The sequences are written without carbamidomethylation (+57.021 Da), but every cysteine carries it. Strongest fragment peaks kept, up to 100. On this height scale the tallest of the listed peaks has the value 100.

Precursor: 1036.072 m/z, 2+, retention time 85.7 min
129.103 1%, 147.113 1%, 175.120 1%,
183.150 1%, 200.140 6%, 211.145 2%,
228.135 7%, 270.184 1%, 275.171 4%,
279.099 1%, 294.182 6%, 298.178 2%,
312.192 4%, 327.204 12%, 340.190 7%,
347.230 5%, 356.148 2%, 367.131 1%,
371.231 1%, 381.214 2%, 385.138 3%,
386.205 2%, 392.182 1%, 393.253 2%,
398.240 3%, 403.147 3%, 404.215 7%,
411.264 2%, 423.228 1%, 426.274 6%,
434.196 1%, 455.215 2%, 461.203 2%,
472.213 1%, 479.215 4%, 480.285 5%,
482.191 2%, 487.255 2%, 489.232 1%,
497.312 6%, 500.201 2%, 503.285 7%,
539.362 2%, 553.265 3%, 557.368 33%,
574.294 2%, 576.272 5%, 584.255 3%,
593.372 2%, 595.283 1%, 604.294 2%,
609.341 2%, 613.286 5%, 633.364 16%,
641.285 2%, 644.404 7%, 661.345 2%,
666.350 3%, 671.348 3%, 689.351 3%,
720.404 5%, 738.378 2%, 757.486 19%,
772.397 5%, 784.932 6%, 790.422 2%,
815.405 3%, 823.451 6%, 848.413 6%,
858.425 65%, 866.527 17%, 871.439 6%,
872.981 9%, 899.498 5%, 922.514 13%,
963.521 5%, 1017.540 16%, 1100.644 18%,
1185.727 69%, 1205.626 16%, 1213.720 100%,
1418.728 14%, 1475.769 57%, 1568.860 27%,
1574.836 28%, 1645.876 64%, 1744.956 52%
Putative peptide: NIVVAVGGRPHIPEEVEGAK
Match probability: 99%
Mods: none
Chemical formula: C91H151N27O28
Calculated monoisotopic mass: 2070.1222 Da
Bonds covered: 14 of 19
Protein match: Thioredoxin reductase (BN1205_093780, B6KA42)
Protein positions: 303-322
Species: Toxoplasma gondii
Observed mass: 2070.129 Da
Order not shown by the fragments: N1-I2, G8-R9, P10-H11, P13-E14, G18-A19
Peak labels: 129.103 y1-H2O, 147.113 y1, 183.150 IP-CO internal, 200.140 a2, 211.145 IP internal, 228.135 b2, 270.184 VVA internal, 275.171 y3, 327.204 b3, 340.190 IPE internal, 356.148 PEE internal, 386.205 y4-H2O, 404.215 y4, 426.274 b4, 455.215 PEEV internal, 480.285 b5-NH3, 497.312 b5, 503.285 y5, 584.255 PEEVE internal, 641.285 PEEVEG internal, 720.404 b14++, 738.378 y14++, 784.932 b15++, 823.451 y16++, 858.425 y8, 866.527 b9, 872.981 y17++, 922.514 y18++, 1100.644 b11, 1185.727 a12, 1205.626 y11, 1213.720 b12, 1418.728 y13, 1475.769 y14, 1568.860 b15, 1574.836 y15, 1645.876 y16, 1744.956 y17

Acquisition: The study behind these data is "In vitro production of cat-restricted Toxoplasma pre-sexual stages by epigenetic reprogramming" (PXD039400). The study's record names Homo sapiens and Toxoplasma gondii RH. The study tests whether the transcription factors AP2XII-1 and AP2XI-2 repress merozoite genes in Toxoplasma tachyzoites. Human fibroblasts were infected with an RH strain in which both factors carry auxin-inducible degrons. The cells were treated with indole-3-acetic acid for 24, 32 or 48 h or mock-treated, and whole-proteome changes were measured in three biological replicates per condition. Sample conditions: strain: RH AP2XII-1 mAID / AP2XI-2 mAID; material: infected human foreskin fibroblast cells; genotype: AP2XII-1 and AP2XI-2 conditional double knockdown (auxin-inducible degron); treatment: indole-3-acetic acid (AP2 depletion); time: 48 h; medium: DMEM with 10% fetal bovine serum. Proteins were cut into peptides with trypsin. Measured on Q Exactive HF.